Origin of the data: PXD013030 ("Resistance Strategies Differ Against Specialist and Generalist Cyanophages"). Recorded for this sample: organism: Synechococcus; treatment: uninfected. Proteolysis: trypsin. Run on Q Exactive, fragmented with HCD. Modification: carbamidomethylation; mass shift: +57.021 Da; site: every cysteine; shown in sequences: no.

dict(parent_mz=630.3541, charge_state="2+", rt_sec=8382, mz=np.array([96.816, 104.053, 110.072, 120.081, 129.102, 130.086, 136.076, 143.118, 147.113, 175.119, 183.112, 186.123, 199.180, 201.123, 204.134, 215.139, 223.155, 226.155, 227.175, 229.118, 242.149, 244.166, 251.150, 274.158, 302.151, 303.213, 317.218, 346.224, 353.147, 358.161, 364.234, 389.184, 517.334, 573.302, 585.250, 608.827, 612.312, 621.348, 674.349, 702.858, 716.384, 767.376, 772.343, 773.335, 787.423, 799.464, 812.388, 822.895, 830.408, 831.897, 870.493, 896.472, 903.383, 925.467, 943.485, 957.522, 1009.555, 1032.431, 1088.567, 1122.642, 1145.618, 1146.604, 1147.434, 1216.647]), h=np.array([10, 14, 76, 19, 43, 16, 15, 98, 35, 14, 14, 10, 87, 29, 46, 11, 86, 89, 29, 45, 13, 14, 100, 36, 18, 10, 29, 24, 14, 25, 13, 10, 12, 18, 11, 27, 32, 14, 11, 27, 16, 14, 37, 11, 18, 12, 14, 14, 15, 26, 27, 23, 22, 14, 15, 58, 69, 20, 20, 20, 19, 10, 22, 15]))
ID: HLLTYDSILGK (0.99)
Intensity explained: 38%; Bonds covered: 8 of 10; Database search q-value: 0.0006
Ions assigned:
b2	251.150
a2	223.155
imm(H)	110.072
y9	1009.555
y2	204.134
y1-H2O	129.102
y1	147.113
y3	317.218
b3-H2O	346.224
y8	896.472
y10	1122.642
y1-NH3	130.086
b7	830.408
b8	943.485
imm(Y)	136.076
b7-H2O	812.388
precursor-H2O++	621.348
b3	364.234
y5	517.334
y2-H2O	186.123